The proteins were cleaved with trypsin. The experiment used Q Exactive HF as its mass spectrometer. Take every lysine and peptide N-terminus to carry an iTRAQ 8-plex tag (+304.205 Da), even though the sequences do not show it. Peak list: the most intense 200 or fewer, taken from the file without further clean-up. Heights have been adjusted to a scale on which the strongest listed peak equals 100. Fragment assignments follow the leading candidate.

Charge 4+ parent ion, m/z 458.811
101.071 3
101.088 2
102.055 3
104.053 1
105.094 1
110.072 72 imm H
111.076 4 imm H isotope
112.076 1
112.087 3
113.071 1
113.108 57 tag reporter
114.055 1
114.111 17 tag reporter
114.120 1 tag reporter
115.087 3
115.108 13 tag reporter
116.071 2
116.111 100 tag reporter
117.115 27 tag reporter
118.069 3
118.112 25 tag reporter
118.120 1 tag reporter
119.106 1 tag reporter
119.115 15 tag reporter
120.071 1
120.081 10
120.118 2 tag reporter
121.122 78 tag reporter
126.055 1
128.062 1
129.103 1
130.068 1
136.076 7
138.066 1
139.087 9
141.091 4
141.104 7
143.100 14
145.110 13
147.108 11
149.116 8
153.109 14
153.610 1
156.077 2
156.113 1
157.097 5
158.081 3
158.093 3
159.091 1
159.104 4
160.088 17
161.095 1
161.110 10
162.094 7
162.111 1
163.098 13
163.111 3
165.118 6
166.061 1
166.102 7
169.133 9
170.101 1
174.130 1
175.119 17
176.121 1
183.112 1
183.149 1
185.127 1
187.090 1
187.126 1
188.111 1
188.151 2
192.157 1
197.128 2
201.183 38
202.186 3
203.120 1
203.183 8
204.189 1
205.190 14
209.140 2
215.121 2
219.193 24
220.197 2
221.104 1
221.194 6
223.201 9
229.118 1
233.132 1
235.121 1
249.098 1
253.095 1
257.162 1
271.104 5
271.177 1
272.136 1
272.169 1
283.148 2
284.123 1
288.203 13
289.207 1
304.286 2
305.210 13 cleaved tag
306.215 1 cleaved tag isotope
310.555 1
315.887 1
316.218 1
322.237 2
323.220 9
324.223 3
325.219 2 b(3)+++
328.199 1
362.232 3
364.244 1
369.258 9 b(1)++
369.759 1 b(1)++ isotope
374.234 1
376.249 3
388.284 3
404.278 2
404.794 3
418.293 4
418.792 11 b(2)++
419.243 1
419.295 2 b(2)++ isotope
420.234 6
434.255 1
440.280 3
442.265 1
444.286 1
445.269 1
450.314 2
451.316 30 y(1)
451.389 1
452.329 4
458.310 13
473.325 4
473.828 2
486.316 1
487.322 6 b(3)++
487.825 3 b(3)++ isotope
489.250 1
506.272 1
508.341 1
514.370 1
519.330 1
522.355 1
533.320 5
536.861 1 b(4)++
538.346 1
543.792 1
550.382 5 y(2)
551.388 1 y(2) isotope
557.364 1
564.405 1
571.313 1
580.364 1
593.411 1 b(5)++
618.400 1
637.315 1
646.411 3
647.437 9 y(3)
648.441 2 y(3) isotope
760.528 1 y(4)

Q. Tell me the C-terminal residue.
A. Lysine (K).

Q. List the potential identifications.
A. KVHVLPVK
Est. probability: 99%

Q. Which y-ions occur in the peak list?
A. y1, y2, y3 and y4.

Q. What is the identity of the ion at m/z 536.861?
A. The ion at m/z 536.861 is b(4)++, corresponding to the first 4 residues (KVHV), charge 2+.